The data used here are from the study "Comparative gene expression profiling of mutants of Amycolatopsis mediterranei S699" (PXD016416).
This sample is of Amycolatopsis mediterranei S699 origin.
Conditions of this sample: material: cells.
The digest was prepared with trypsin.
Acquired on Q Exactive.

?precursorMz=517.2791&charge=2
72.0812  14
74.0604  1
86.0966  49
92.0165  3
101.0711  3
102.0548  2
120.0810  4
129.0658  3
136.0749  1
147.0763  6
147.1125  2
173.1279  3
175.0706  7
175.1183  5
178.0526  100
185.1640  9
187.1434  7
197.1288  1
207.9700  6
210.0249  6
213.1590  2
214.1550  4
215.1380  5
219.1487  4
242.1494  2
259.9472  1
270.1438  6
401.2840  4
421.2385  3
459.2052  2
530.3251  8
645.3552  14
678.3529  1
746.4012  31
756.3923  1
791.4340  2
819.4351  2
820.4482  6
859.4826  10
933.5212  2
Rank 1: SSLTDELIR
Assignment confidence: confident
PTMs: none
Chemical formula: C43H76N12O17
Theoretical neutral mass: 1032.5451 Da
Matched intensity: 47%
Bond coverage: 6 of 8
Protein: Fused isobutyryl-CoA mutase (icmF, A0A9R0NUS2)
Species: Amycolatopsis mediterranei
Measured neutral mass: 1032.544 Da
Annotation:
* 74.0604 = Imm-T
* 86.0966 = Imm-L/I
* 102.0548 = Imm-E
* 147.0763 = a2
* 175.0706 = b2
* 175.1183 = y1
* 187.1434 = int. LT-CO
* 197.1288 = int. LT-H2O
* 215.1380 = int. LT
* 270.1438 = b3-H2O
* 401.2840 = y3
* 421.2385 = y7-H2O²⁺
* 459.2052 = int. LTDE
* 530.3251 = y4
* 645.3552 = y5
* 746.4012 = y6
* 859.4826 = y7